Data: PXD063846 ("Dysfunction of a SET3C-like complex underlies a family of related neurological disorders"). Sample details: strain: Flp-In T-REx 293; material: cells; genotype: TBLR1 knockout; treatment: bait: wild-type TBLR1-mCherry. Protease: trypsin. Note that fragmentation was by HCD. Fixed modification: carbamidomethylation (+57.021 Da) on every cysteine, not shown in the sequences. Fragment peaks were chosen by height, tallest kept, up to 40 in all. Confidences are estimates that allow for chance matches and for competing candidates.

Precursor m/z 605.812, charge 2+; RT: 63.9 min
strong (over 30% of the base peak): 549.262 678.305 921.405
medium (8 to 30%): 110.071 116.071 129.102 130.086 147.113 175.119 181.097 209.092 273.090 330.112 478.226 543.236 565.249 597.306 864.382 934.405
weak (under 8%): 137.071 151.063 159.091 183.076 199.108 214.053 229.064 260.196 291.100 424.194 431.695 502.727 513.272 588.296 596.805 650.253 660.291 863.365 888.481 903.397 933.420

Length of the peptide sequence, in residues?
11 residues in total.

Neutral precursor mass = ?
From (m/z − 1.00728) × 2 we get 1209.609 Da.

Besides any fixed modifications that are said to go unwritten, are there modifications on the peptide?
No.

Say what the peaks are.
m/z 110.071: immonium H
m/z 129.102: y1-H2O
m/z 130.086: y1-NH3
m/z 147.113: y1
m/z 260.196: y2
m/z 424.194: b4
m/z 431.695: b8-H2O++
m/z 513.272: y9++
m/z 596.805: precursor-H2O++
m/z 650.253: b6-NH3
m/z 863.365: b8-NH3
m/z 888.481: y8
m/z 933.420: b9-H2O
m/z 934.405: b9-NH3

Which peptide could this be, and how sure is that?
QGHTNEVNAIK (very strong)

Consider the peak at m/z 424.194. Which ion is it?
m/z 424.194 corresponds to b4, i.e. the first 4 residues (QGHT), charge 1+.

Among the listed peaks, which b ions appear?
b4.

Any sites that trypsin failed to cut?
There are none.

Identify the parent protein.
F-box-like/WD repeat-containing protein TBL1X (Tbl1x, Q9QXE7), residues 359 to 369; the same sequence is also encoded elsewhere (other genes: 1).